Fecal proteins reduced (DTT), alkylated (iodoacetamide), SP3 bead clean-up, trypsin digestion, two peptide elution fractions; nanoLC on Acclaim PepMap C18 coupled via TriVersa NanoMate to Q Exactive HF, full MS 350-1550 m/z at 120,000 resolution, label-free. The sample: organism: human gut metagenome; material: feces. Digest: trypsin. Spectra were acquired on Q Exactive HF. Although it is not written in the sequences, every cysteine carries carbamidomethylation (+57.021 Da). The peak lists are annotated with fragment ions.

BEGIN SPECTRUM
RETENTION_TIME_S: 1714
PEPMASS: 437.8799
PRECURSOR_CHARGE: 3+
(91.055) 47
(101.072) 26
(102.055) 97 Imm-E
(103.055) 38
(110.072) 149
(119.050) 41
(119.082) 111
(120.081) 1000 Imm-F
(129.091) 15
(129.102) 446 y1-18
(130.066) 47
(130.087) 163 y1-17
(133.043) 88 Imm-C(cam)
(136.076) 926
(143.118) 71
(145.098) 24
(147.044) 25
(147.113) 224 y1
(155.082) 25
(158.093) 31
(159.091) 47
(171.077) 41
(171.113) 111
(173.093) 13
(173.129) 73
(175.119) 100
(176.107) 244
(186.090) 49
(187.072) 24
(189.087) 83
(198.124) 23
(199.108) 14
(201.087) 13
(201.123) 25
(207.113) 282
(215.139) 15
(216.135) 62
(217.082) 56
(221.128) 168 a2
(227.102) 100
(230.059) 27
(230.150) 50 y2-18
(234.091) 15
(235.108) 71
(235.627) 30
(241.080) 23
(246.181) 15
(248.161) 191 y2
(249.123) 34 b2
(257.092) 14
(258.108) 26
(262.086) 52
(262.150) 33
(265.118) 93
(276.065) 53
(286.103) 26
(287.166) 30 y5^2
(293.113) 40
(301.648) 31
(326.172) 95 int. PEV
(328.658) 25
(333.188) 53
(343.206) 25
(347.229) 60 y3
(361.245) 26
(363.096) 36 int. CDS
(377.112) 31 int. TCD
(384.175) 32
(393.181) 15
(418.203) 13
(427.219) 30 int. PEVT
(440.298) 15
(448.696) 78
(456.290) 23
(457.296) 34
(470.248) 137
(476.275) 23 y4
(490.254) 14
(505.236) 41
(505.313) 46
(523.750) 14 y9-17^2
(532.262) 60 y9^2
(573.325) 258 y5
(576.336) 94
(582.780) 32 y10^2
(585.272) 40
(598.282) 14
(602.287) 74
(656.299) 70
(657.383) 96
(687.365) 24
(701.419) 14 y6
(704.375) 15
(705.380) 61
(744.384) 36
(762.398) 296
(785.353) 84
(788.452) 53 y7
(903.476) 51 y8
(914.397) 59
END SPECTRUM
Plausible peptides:
  FTCDSKPEVTK, 99%
PTMs: only the fixed ones
Molecular formula: C56H90N14O20S
Theoretical neutral mass: 1310.6177 Da
Error: +0.2 ppm
Share of listed intensity explained: 39%
Bonds covered: 10 of 10
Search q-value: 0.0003
Observed mass: 1310.618 Da
Order not fixed by the main ion series: none
Looks chimeric with: YAYEEADHASR, charge 3, m/z 437.86; its peaks: y1 (175.119), b2 (235.108), y2 (262.150), y3 (333.188), y4 (470.248), y5 (585.272), y7 (785.353), y8 (914.397)